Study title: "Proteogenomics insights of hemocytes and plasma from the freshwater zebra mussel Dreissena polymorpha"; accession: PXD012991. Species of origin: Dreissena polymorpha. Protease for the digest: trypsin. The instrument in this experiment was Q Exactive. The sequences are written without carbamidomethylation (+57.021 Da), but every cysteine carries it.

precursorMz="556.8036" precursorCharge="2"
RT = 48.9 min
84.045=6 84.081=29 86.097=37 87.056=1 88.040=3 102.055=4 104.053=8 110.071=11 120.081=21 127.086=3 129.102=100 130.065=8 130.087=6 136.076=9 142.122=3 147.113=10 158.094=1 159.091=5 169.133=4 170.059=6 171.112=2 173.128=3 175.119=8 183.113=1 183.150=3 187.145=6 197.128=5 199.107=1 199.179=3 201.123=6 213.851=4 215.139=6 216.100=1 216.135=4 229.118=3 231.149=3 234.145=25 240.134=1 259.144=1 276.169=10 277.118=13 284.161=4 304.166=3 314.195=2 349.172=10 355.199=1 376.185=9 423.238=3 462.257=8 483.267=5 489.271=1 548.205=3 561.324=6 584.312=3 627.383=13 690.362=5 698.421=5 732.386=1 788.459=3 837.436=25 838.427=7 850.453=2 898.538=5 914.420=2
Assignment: FKFEVIDSK - firm, 99%
Modifications: none; Chemical formula: C53H81N11O15; Share of listed intensity explained: 64%; Backbone bonds with an ion: 8 of 8; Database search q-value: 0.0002; Residues the ladder does not order: none
Assigned peaks:
84.045	imm E-H2O
84.081	imm K-NH3
86.097	imm L/I
88.040	imm D
102.055	imm E
120.081	imm F
129.102	y_1-H2O
130.087	y_1-NH3
147.113	y_1
216.135	y_2-H2O
234.145	y_2
259.144	b_2-NH3
276.169	b_2
349.172	y_3
376.185	FEV internal
423.238	b_3
462.257	y_4
483.267	y_8++
489.271	FEVI internal
561.324	y_5
690.362	y_6
837.436	y_7